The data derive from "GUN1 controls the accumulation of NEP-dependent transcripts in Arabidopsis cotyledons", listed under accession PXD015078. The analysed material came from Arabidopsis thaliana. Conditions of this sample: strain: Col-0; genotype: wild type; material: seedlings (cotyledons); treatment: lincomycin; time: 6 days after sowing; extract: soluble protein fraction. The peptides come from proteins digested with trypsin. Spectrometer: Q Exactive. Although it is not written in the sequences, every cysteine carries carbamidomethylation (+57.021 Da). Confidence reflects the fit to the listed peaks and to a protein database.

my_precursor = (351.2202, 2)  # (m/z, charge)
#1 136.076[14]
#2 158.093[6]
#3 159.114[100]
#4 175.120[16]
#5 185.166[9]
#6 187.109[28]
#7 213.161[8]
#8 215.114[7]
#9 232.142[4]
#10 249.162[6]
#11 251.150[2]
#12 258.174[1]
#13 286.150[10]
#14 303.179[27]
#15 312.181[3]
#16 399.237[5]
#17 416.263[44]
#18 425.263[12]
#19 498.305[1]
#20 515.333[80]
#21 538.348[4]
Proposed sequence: SVVLAGR
Assignment confidence: 99%
Modifications: none
Elemental formula: C30H56N10O9
Theoretical neutral mass: 700.4232 Da
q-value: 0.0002
Protein: Ketol-acid reductoisomerase, chloroplastic (At3g58610, Q05758)
Protein positions: 408-414
Order not shown by the fragments: S1-V2
Fragment assignments: y1 +R 175.120, y2 +G 232.142, y3 +A 303.179, y4 +L 416.263, y5 +V 515.333, b2 +SV 187.109, y1-17 158.093, y2-17 215.114, y3-17 286.150, y4-17 399.237, y5-17 498.305, a2 159.114, VL-28 internal 185.166, VL internal 213.161